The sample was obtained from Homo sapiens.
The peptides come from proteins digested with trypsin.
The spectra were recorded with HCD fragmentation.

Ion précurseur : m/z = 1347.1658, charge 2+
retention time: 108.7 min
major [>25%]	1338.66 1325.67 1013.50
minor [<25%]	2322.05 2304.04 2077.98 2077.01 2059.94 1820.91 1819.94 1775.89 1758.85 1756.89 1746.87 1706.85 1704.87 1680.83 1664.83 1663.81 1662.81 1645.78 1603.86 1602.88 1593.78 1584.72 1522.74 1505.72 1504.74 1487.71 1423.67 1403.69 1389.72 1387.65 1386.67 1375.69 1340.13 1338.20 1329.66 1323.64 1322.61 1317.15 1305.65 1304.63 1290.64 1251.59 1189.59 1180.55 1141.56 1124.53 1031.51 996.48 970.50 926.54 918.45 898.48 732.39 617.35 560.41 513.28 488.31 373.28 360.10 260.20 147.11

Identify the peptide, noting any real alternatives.
[Carbamyl]-RAEISNAIDQYVTGTIGEDEDLIK (prob. 0.99)

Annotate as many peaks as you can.
| m/z | ion |
|---|---|
| 147.11 | y1 |
| 260.20 | y2 |
| 360.10 | internal DED |
| 373.28 | y3 |
| 488.31 | y4 |
| 513.28 | b4 |
| 617.35 | y5 |
| 732.39 | y6 |
| 898.48 | b8 |
| 918.45 | y8 |
| 996.48 | b9-NH3 |
| 1013.50 | b9 |
| 1031.51 | y9 |
| 1124.53 | b10-NH3 |
| 1141.56 | b10 |
| 1189.59 | y11 |
| 1290.64 | y12 |
| 1304.63 | b11 |
| 1338.66 | precursor-NH3++ |
| 1375.69 | a12 |
| 1386.67 | b12-NH3 |
| 1389.72 | y13 |
| 1403.69 | b12 |
| 1487.71 | b13-NH3 |
| 1504.74 | b13 |
| 1645.78 | b15-NH3 |
| 1662.81 | b15 |
| 1663.81 | y15-NH3 |
| 1680.83 | y15 |
| 1758.85 | b16-NH3 |
| 1775.89 | b16 |
| 2059.94 | b19-NH3 |
| 2077.01 | b19 |
| 2304.04 | b21-NH3 |

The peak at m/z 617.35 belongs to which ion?
Identity of m/z 617.35: y5 - the last 5 residues (EDLIK), charge 1+.

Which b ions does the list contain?
b4, b8, b9, b10, b11, b12, b13, b15, b16 and b19.

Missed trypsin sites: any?
The peptide has 1, after R1.

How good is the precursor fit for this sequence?
Calculation gives m/z 1347.1669, hence an error of -0.8 ppm.